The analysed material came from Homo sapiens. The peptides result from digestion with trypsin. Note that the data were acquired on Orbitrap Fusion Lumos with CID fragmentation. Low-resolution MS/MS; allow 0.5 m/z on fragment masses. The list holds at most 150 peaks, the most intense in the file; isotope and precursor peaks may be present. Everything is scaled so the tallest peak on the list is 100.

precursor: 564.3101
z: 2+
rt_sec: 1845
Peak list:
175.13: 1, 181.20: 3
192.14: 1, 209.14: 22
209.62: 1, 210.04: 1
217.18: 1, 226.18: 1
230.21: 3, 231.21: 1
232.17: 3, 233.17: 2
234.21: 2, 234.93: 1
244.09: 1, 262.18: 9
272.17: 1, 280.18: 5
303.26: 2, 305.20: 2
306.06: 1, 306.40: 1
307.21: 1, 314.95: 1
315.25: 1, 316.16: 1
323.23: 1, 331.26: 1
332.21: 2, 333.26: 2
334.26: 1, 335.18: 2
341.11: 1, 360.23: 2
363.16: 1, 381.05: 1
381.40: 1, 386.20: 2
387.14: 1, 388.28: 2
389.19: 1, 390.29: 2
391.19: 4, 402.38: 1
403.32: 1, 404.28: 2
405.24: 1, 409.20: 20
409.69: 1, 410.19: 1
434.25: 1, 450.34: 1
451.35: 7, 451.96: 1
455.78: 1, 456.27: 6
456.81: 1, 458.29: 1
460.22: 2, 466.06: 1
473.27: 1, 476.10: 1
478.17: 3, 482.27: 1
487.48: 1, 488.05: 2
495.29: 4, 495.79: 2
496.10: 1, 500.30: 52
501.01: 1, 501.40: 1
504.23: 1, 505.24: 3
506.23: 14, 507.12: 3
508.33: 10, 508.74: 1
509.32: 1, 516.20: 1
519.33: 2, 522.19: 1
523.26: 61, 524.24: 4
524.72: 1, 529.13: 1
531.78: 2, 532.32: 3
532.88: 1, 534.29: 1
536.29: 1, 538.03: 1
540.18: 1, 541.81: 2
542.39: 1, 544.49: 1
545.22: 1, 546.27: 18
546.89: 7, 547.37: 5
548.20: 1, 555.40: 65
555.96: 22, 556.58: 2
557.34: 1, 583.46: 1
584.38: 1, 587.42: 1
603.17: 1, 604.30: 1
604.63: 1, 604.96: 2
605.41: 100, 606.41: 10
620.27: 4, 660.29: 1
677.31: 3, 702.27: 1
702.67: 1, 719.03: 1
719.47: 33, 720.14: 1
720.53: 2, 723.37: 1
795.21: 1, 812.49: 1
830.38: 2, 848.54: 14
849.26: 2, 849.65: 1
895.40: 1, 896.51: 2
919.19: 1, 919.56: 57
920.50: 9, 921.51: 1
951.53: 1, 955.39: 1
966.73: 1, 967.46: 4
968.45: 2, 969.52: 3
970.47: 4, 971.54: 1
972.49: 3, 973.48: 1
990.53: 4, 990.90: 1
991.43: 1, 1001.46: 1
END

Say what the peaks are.
- 451.35: y1 +K[+304.2071]
- 508.33: y2 +G
- 605.41: y3 +P
- 719.47: y4 +N
- 848.54: y5 +E
- 919.56: y6 +A
- 990.53: y7 +A
- 209.14: b2 +HA
- 280.18: b3 +A
- 409.20: b4 +E
- 523.26: b5 +N
- 620.27: b6 +P
- 677.31: b7 +G
- 972.49: y7-H2O
- 262.18: b3-H2O
- 391.19: b4-H2O
- 505.24: b5-H2O
- 506.23: b5-NH3
- 181.20: a2
- 495.29: a5
- 555.40: prec-H2O++
- 507.12: b5-NH3 isotope
- 524.24: b5 isotope
- 606.41: y3 isotope
- 920.50: y6 isotope
- 973.48: y7-H2O isotope

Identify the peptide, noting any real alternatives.
HAAENPGK[+304.2071] (confidence 0.99)

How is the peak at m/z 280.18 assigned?
The peak at m/z 280.18 comes from b3, that is, the first 3 residues (HAA), charge 1+.